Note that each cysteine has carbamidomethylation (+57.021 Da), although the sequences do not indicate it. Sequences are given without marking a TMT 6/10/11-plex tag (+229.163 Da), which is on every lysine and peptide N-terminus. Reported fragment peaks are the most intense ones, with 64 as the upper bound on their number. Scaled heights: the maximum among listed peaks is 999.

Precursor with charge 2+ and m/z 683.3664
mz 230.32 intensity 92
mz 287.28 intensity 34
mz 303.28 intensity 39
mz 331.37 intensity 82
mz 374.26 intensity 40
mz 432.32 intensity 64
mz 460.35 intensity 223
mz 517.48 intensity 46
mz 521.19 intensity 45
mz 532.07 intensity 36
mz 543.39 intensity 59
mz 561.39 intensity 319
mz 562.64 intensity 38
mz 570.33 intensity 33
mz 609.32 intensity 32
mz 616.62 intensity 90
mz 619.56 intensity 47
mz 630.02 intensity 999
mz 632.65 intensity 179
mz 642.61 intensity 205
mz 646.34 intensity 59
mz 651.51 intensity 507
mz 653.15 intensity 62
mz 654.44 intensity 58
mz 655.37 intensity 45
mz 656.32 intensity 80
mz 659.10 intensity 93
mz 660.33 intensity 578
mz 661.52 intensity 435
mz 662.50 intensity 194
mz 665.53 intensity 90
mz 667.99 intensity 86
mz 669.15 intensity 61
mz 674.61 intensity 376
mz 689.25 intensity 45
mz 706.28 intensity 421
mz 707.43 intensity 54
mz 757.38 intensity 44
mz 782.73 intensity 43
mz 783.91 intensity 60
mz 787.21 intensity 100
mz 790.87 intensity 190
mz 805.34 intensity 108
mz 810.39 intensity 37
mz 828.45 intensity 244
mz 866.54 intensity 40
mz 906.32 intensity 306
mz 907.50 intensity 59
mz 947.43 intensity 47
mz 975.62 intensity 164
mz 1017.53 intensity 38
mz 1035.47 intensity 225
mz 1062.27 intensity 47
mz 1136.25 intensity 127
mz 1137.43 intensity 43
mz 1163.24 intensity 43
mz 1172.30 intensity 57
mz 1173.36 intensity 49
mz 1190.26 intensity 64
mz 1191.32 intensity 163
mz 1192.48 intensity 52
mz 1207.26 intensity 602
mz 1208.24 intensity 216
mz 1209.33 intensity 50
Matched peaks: 303.28 = a1, 331.37 = b1, 374.26 = y3-NH3, 432.32 = a2, 460.35 = b2, 521.19 = y4-NH3, 543.39 = b3-H2O, 561.39 = b3, 609.32 = y5, 660.33 = b4, 674.61 = p-H2O++, 689.25 = y6-NH3, 706.28 = y6, 707.43 = y6 isotope, 757.38 = b5, 805.34 = y7, 810.39 = b6-H2O, 828.45 = b6, 906.32 = y8, 907.50 = y8 isotope, 975.62 = b7, 1017.53 = y9-H2O, 1035.47 = y9
Peptide: TETVPAFSER, 0.99
Modified residues: only the fixed ones; Elemental formula: C57[13C]4H97N14[15N]O20; Precursor mass error: +3.2 ppm; Bond coverage: 7 of 9; Protein's organism: Homo sapiens

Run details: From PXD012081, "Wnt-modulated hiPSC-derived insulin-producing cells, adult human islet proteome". Origin (species): Homo sapiens. Protein cleavage by trypsin. Instrument used: Orbitrap Fusion. Fragmentation used: CID. Fragment m/z values are accurate only to about 0.5.